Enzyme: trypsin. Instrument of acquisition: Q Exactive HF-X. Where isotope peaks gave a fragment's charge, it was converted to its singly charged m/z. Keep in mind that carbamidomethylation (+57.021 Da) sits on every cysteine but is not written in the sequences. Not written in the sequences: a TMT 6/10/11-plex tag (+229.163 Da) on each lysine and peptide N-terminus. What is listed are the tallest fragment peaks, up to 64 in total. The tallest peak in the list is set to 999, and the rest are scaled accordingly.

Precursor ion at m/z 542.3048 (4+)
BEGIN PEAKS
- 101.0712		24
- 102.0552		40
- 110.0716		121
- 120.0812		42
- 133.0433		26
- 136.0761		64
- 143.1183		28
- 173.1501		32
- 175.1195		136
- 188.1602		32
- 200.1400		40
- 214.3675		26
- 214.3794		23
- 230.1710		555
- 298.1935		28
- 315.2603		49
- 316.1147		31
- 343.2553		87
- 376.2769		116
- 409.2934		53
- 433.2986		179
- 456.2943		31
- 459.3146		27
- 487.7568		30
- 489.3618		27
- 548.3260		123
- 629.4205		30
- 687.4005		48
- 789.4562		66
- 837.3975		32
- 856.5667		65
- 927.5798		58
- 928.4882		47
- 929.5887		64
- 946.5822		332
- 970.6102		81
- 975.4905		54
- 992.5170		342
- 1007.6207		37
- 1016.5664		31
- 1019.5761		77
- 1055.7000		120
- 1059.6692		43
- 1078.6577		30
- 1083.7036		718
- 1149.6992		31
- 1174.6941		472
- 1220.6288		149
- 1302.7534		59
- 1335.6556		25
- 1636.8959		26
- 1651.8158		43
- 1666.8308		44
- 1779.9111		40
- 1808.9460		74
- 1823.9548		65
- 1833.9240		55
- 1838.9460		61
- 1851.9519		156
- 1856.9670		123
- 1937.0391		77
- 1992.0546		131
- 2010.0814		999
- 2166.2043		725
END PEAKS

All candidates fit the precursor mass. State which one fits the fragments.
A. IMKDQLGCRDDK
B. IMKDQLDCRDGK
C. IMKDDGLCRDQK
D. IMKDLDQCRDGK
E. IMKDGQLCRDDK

IMKDLDQCRDGK (D). Matching b and y ions: 6 for A, 9 for B, 6 for C, 12 for D and 6 for E.

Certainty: secure
Ions assigned: Imm-Q (101.0712), Imm-C(cam) (133.0433), whole tag (230.1710), a(1) (315.2603), b(1) (343.2553), y(1) (376.2769), y(2) (433.2986), y(6)-H2O++ (487.7568), y(3) (548.3260), y(4)-NH3 (687.4005), b(4) (946.5822), y(6)-NH3 (975.4905), y(6) (992.5170), b(5) (1059.6692), b(6) (1174.6941), y(8) (1220.6288), b(7) (1302.7534), y(9) (1335.6556), y(11) (1823.9548), p (2166.2043)